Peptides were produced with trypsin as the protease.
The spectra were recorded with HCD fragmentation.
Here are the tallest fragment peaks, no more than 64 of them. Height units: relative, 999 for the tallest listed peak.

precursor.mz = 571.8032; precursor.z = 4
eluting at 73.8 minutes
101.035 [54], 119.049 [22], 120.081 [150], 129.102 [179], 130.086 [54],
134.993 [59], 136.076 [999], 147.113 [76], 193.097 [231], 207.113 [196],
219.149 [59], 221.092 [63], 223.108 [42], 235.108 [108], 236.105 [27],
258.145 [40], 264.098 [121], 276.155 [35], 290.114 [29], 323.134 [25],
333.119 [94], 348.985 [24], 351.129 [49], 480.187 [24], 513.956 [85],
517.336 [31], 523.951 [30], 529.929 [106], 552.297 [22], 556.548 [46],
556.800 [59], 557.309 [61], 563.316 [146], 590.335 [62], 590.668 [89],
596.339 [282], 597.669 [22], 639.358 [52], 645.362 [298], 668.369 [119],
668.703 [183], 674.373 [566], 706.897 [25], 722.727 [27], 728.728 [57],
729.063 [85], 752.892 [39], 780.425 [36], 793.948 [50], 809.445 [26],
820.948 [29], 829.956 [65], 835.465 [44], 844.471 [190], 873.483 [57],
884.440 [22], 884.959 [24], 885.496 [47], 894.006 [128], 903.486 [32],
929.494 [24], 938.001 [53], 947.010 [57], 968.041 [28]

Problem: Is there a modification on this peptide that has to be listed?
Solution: Yes, carbamylation on the N-terminus.

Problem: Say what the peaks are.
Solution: 147.11 is y1; 276.16 is y2; 517.34 is y4; 793.95 is y13^2+; 844.47 is y14^2+; 563.32 is y14^3+; 894.01 is y15^2+; 596.34 is y15^3+; 645.36 is y16^3+; 674.37 is y17^3+; 728.73 is y18^3+; 101.04 is b1; 264.10 is b2; 351.13 is b3; 884.44 is b15^2+; 129.10 is y1-H2O; 130.09 is y1-NH3; 258.15 is y2-H2O; 835.47 is y14-H2O^2+; 885.50 is y15-NH3^2+; 333.12 is b3-H2O; 480.19 is b4-H2O; 236.11 is a2; 323.13 is a3; 207.11 is internal SF-CO; 235.11 is internal SF; 120.08 is imm F; 136.08 is imm Y; 729.06 is y18^3+ isotope

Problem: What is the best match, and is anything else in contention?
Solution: [+43.0058]-GYSFVTTAEREIVRDIKEK
Reliability: 99%

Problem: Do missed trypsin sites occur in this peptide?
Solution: 3, C-terminal to R10, R14 and K17.

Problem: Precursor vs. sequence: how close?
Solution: Theoretical m/z = 571.8038, thus error = -1.0 ppm.

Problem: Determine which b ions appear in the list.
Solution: b1, b2, b3 and b15.